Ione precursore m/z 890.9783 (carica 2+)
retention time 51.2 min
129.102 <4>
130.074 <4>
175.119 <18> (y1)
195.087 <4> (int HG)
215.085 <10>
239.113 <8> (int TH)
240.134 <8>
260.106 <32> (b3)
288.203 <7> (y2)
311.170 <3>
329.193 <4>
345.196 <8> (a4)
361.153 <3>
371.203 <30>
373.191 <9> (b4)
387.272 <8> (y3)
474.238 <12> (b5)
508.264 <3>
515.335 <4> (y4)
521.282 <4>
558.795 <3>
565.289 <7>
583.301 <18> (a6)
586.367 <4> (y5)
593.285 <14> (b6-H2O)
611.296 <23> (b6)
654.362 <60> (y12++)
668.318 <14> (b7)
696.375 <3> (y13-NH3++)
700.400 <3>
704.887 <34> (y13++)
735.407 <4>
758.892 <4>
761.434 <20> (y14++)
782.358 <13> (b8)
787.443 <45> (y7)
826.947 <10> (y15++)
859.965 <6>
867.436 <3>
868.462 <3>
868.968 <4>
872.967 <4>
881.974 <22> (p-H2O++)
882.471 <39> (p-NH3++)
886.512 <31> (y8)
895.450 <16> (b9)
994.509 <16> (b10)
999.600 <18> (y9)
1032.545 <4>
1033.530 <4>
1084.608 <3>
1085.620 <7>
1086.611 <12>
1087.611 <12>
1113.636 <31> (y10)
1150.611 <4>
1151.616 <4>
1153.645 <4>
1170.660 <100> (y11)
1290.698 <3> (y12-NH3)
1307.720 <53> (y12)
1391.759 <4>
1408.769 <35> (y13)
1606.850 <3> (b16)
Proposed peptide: GAMLTHGNLVSNAQVLR (99%)
Monoisotopic mass: 1779.9414 Da; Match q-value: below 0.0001; Residues whose order the peaks leave open: G1-A2, S11-N12

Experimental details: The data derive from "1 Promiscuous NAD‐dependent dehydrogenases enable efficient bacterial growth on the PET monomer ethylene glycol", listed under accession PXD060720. The sample derives from Paracoccus denitrificans SD1. Sample conditions: material: cells. Proteolysis was carried out with trypsin. Setup: Orbitrap Exploris 480, HCD.